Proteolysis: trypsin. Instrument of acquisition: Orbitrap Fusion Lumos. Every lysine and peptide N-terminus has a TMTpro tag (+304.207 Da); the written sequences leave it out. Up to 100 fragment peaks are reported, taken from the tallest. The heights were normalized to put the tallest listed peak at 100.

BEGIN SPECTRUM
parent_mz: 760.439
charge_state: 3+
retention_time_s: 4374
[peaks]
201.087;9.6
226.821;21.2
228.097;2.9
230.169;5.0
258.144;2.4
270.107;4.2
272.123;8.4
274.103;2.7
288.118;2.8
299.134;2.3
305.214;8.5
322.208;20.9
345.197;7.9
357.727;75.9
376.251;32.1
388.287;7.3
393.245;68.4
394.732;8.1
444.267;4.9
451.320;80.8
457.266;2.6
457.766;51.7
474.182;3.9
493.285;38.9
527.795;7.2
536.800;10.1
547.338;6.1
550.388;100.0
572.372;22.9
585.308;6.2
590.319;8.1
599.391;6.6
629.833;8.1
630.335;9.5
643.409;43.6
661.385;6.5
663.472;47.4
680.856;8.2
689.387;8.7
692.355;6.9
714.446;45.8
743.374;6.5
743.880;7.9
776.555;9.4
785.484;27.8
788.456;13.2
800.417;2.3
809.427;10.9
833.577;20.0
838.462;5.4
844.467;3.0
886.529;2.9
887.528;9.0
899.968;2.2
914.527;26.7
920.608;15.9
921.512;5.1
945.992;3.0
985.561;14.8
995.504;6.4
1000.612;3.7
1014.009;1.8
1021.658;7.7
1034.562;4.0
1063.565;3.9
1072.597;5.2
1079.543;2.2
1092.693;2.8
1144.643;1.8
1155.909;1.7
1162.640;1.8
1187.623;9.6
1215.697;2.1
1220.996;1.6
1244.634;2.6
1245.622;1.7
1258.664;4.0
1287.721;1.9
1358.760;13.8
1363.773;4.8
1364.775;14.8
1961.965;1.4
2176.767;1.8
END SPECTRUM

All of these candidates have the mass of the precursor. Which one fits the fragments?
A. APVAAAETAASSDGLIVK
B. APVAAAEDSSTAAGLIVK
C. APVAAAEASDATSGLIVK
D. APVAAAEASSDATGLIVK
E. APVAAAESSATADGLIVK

Candidate C: APVAAAEASDATSGLIVK. Per candidate, the matched b and y ions number 11 for A, 11 for B, 18 for C, 13 for D and 11 for E.

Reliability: secure, 99%
Peak labels: 201.087: int. AE, 258.144: int. SGL, 270.107: int. EAS-H2O, 272.123: int. AAE, 274.103: int. ASD, 288.118: int. EAS, 305.214: whole tag, 376.251: b1, 451.320: y1, 550.388: y2, 572.372: b3, 643.409: b4, 663.472: y3, 714.446: b5, 776.555: y4, 785.484: b6, 833.577: y5, 886.529: a7, 914.527: b7, 920.608: y6, 985.561: b8, 1021.658: y7, 1072.597: b9, 1092.693: y8, 1187.623: b10, 1258.664: b11
Looks chimeric with: GNNVVVLGTQWGDEGK, 3+, precursor 761.08. Ions: 590.319: b3, 689.387: b4, 788.456: b5, 809.427: y5, 887.528: b6, 1000.612: b7